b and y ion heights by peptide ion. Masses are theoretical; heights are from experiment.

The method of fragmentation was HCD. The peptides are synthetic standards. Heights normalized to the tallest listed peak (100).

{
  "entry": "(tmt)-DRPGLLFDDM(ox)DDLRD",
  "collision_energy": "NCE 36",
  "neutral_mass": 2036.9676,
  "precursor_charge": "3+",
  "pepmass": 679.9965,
  "data": [[251.153, 5, "b(2)++"], [290.146, 3, "y(2)"], [328.190, 2, "b(4)++"], [345.197, 6, "b(1)"], [384.732, 3, "b(5)++"], [403.230, 100, "y(3)"], [441.274, 7, "b(6)++"], [501.298, 7, "b(2)"], [514.808, 6, "b(7)++"], [518.257, 14, "y(4)"], [572.322, 39, "b(8)++"], [629.835, 45, "b(9)++"], [633.284, 4, "y(5)"], [703.353, 1, "b(10)++"], [760.866, 4, "b(11)++"], [768.457, 1, "b(5)"], [780.319, 3, "y(6)"], [818.380, 14, "b(12)++"], [881.541, 1, "b(6)"], [895.346, 2, "y(7)"], [1010.373, 2, "y(8)"], [1157.442, 1, "y(9)"]]
}

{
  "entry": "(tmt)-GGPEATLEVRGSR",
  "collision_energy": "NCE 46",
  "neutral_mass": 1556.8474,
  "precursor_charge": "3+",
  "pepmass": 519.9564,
  "data": [[175.119, 35, "y(1)"], [238.140, 3, "y(4)++"], [262.151, 6, "y(2)"], [287.192, 15, "b(1)"], [287.675, 51, "y(5)++"], [319.172, 36, "y(3)"], [344.213, 96, "b(2)"], [352.196, 3, "y(6)++"], [408.738, 4, "y(7)++"], [441.266, 3, "b(3)"], [459.262, 7, "y(8)++"], [475.274, 2, "y(4)"], [494.780, 12, "y(9)++"], [559.302, 4, "y(10)++"], [570.308, 100, "b(4)"], [574.342, 7, "y(5)"], [607.828, 7, "y(11)++"], [620.348, 1, "b(10)++"], [636.339, 6, "y(12)++"], [641.346, 48, "b(5)"], [703.385, 4, "y(6)"], [742.393, 23, "b(6)"], [816.469, 3, "y(7)"], [855.477, 5, "b(7)"], [917.516, 3, "y(8)"], [984.520, 3, "b(8)"], [988.553, 2, "y(9)"]]
}

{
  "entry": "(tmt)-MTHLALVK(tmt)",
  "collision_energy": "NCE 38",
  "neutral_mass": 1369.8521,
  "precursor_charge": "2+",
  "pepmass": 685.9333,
  "data": [[361.211, 35, "b(1)"], [376.276, 100, "y(1)"], [392.223, 7, "b(5)++"], [462.258, 32, "b(2)"], [475.344, 28, "y(2)"], [588.428, 28, "y(3)"], [599.317, 44, "b(3)"], [659.465, 55, "y(4)"], [712.401, 37, "b(4)"], [772.549, 36, "y(5)"], [783.438, 27, "b(5)"], [896.523, 25, "b(6)"], [909.608, 8, "y(6)"], [995.591, 14, "b(7)"], [1010.656, 9, "y(7)"]]
}

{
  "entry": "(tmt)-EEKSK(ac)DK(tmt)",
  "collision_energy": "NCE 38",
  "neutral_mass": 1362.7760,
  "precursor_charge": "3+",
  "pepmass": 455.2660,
  "data": [[331.208, 11, "y(3)++"], [352.195, 7, "b(4)++"], [359.213, 16, "b(1)"], [374.724, 3, "y(4)++"], [376.276, 100, "y(1)"], [437.248, 12, "b(5)++"], [438.771, 4, "y(5)++"], [488.255, 22, "b(2)"], [491.303, 74, "y(2)"], [494.761, 7, "b(6)++"], [503.293, 3, "y(6)++"], [616.350, 25, "b(3)"], [661.408, 18, "y(3)"], [703.382, 6, "b(4)"], [748.440, 11, "y(4)"]]
}

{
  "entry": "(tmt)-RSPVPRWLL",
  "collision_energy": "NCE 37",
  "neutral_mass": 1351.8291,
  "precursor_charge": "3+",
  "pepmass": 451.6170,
  "data": [[132.102, 20, "y(1)"], [193.639, 50, "b(1)++"], [237.155, 23, "b(2)++"], [245.186, 5, "y(2)"], [285.682, 4, "b(3)++"], [335.216, 24, "b(4)++"], [342.713, 2, "y(5)++"], [383.742, 5, "b(5)++"], [386.271, 3, "b(1)"], [440.774, 22, "y(7)++"], [461.793, 17, "b(6)++"], [554.833, 4, "b(7)++"], [587.366, 4, "y(4)"], [669.424, 8, "b(4)"], [684.419, 100, "y(5)"], [783.488, 6, "y(6)"], [880.540, 35, "y(7)"], [967.572, 7, "y(8)"]]
}

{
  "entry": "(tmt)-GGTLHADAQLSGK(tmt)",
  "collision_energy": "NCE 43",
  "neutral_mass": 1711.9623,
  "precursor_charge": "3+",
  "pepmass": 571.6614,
  "data": [[344.213, 2, "b(2)"], [348.206, 50, "b(5)++"], [376.276, 9, "y(1)"], [383.724, 14, "b(6)++"], [433.297, 24, "y(2)"], [441.238, 100, "b(7)++"], [445.261, 34, "b(3)"], [476.756, 20, "b(8)++"], [520.329, 58, "y(3)"], [540.785, 8, "b(9)++"], [558.345, 91, "b(4)"], [633.413, 25, "y(4)"], [695.404, 7, "b(5)"], [761.472, 6, "y(5)"], [766.441, 1, "b(6)"], [832.509, 7, "y(6)"], [881.468, 4, "b(7)"], [947.536, 4, "y(7)"], [952.505, 1, "b(8)"], [1018.573, 3, "y(8)"]]
}

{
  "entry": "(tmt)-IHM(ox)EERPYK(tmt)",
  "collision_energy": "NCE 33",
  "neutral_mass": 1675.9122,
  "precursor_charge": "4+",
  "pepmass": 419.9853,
  "data": [[240.660, 70, "b(2)++"], [314.178, 9, "b(3)++"], [318.700, 11, "y(3)++"], [343.254, 91, "b(1)"], [347.850, 3, "b(6)+++"], [376.276, 47, "y(1)"], [378.699, 3, "b(4)++"], [396.750, 14, "y(4)++"], [399.876, 3, "y(7)+++"], [443.221, 3, "b(5)++"], [445.562, 5, "y(8)+++"], [461.271, 66, "y(5)++"], [480.313, 56, "b(2)"], [525.793, 100, "y(6)++"], [539.339, 11, "y(2)"], [599.310, 33, "y(7)++"], [636.392, 22, "y(3)"]]
}

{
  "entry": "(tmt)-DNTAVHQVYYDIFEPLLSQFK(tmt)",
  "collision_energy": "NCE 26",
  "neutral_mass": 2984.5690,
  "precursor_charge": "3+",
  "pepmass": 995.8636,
  "data": [[376.276, 18, "y(1)"], [434.230, 4, "b(6)++"], [498.259, 28, "b(7)++"], [523.344, 12, "y(2)"], [531.331, 24, "y(7)++"], [547.793, 30, "b(8)++"], [629.325, 29, "b(9)++"], [651.403, 9, "y(3)"], [710.857, 12, "b(10)++"], [730.393, 10, "b(5)"], [738.435, 31, "y(4)"], [768.370, 86, "b(11)++"], [824.912, 54, "b(12)++"], [851.519, 28, "y(5)"], [867.452, 7, "b(6)"], [898.446, 31, "b(13)++"], [962.968, 100, "b(14)++"], [1011.494, 5, "b(15)++"], [1061.656, 74, "y(7)"], [1068.036, 19, "b(16)++"], [1094.579, 7, "b(8)"], [1124.578, 7, "b(17)++"], [1168.094, 6, "b(18)++"], [1190.698, 17, "y(8)"], [1257.642, 4, "b(9)"], [1337.767, 32, "y(9)"], [1450.851, 7, "y(10)"]]
}

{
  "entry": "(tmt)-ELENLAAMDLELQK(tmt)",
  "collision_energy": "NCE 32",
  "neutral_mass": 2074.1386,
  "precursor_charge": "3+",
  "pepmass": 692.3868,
  "data": [[252.671, 3, "y(2)++"], [309.213, 5, "y(3)++"], [359.213, 3, "b(1)"], [376.276, 87, "y(1)"], [430.276, 2, "y(5)++"], [504.334, 100, "y(2)"], [601.339, 10, "b(3)"], [617.418, 75, "y(3)"], [715.382, 58, "b(4)"], [746.461, 48, "y(4)"], [828.466, 41, "b(5)"], [859.545, 14, "y(5)"], [899.504, 56, "b(6)"], [970.541, 63, "b(7)"], [974.572, 22, "y(6)"], [1101.581, 12, "b(8)"], [1105.612, 9, "y(7)"], [1176.650, 7, "y(8)"], [1216.608, 36, "b(9)"], [1329.692, 4, "b(10)"], [1458.735, 6, "b(11)"]]
}

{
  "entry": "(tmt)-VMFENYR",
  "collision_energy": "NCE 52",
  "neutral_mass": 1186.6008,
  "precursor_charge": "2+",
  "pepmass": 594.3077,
  "data": [[175.119, 81, "y(1)"], [329.239, 100, "b(1)"], [338.182, 13, "y(2)"], [452.225, 12, "y(3)"], [460.279, 81, "b(2)"], [581.268, 3, "y(4)"], [607.348, 19, "b(3)"], [728.336, 2, "y(5)"], [736.390, 7, "b(4)"], [859.377, 2, "y(6)"]]
}